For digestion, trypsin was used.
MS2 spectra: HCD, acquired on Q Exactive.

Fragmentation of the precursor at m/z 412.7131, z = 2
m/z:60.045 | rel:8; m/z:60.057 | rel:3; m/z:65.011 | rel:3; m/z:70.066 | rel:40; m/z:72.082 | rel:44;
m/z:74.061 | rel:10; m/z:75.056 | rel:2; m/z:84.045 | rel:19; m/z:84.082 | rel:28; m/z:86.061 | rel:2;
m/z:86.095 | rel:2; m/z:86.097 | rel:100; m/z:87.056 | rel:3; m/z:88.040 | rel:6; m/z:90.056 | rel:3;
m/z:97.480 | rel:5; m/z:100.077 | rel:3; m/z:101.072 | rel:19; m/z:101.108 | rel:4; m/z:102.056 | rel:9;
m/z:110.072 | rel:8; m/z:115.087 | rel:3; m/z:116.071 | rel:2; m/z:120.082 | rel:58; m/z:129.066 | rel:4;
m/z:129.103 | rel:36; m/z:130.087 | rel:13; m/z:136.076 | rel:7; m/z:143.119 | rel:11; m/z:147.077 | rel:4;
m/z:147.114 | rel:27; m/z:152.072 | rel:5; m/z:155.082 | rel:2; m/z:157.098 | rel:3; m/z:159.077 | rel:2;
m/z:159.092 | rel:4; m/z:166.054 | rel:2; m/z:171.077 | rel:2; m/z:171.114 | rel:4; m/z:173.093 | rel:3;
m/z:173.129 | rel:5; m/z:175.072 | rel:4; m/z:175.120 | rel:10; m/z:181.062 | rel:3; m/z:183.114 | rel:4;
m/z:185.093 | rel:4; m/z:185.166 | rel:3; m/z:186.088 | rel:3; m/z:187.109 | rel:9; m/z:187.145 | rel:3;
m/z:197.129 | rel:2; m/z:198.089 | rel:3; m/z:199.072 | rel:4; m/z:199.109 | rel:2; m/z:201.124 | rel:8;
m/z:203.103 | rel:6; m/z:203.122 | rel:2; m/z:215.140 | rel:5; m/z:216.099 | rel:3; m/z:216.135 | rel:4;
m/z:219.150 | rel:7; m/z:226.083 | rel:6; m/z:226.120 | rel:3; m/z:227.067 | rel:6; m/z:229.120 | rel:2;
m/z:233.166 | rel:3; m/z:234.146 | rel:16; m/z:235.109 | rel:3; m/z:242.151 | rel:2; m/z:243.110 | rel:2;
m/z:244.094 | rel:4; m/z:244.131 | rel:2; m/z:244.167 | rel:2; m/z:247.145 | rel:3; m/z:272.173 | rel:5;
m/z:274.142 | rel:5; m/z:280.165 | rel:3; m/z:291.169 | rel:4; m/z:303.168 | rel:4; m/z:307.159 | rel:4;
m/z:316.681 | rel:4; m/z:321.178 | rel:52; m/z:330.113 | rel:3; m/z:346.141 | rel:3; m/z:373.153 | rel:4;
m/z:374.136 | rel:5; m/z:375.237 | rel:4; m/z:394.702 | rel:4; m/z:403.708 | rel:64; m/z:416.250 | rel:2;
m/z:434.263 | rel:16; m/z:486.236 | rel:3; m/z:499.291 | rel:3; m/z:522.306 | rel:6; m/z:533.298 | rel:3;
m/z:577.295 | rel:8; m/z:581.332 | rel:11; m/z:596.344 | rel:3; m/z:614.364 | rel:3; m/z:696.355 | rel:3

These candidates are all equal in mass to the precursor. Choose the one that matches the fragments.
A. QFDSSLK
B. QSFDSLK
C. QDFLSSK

QDFLSSK, choice C. In terms of matched b and y ions, the counts are 3 for A, 3 for B and 8 for C.

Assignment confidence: 99%
Peak identities: 147.114 -> y1; 234.146 -> y2; 321.178 -> y3; 434.263 -> y4; 581.332 -> y5; 291.169 -> y5++; 696.355 -> y6; 244.094 -> b2; 129.103 -> y1-H2O; 130.087 -> y1-NH3; 216.135 -> y2-H2O; 303.168 -> y3-H2O; 416.250 -> y4-H2O; 226.083 -> b2-H2O; 227.067 -> b2-NH3; 373.153 -> b3-H2O; 374.136 -> b3-NH3; 486.236 -> b4-H2O; 101.072 -> a1; 216.099 -> a2; 403.708 -> prec-H2O++; 147.077 -> int. SS-CO; 173.129 -> int. LS-CO; 175.072 -> int. SS; 183.114 -> int. LS-H2O; 201.124 -> int. LS; 60.045 -> imm(S); 84.045 -> imm(Q-NH3); 84.082 -> imm(K-NH3); 86.097 -> imm(L/I); 88.040 -> imm(D); 101.108 -> imm(K); 120.082 -> imm(F)